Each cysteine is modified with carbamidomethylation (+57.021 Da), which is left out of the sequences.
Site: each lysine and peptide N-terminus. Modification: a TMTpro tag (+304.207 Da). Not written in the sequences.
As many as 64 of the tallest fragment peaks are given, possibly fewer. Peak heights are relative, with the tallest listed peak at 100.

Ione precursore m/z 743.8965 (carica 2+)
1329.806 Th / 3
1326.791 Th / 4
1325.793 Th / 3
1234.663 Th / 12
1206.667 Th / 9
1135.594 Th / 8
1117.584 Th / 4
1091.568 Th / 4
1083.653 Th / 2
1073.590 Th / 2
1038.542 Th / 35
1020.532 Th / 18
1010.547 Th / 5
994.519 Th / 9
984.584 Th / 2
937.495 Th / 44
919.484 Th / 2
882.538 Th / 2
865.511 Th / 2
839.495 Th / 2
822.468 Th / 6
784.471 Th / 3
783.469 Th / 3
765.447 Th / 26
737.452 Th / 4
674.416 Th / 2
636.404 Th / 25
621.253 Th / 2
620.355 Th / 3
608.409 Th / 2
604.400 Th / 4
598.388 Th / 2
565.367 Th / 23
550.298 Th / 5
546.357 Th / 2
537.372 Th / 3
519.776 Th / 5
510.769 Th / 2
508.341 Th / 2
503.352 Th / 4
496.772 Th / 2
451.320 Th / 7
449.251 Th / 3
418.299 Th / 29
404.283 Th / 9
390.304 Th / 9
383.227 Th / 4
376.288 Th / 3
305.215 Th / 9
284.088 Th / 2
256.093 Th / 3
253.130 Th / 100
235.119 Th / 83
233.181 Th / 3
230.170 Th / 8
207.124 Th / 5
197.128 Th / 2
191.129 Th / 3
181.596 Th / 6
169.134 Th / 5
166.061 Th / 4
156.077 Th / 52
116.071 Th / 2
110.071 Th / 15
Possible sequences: {"LFAEGDTPVPH": "confident, 99%"}
Modifications: only the fixed ones | Chemical formula: C62[13C]7H104N14[15N]2O20 | Error: -0.3 ppm | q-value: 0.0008 | Taxon: Mus musculus | Measured neutral mass: 1485.778 Da | Peptide ends: one end was not made by the enzyme | Order not shown by the fragments: none
Annotated peaks: 110.071 -> immonium H, 156.077 -> y1, 169.134 -> internal PV-CO, 197.128 -> internal PV, 235.119 -> y2-H2O, 253.130 -> y2, 305.215 -> whole tag, 390.304 -> a1, 418.299 -> b1, 449.251 -> y4, 537.372 -> a2, 550.298 -> y5, 565.367 -> b2, 608.409 -> a3, 636.404 -> b3, 737.452 -> a4, 765.447 -> b4, 822.468 -> b5, 919.484 -> b6-H2O, 937.495 -> b6, 1010.547 -> a7, 1020.532 -> b7-H2O, 1038.542 -> b7, 1117.584 -> b8-H2O, 1135.594 -> b8, 1206.667 -> a9, 1234.663 -> b9

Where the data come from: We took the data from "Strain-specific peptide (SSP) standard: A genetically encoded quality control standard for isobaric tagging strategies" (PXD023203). organism=Mus musculus. Recorded for this sample: material: liver; mixed channels: liver from 8 mouse strains (129S1/SvImJ, A/J, C57BL/6J, CAST/EiJ, NOD/ShiLtJ, NZO/HlLtJ, PWK/PhJ, WSB/EiJ). Peptides were produced with trypsin as the protease. Fragmentation by HCD; spectra measured on Orbitrap Eclipse.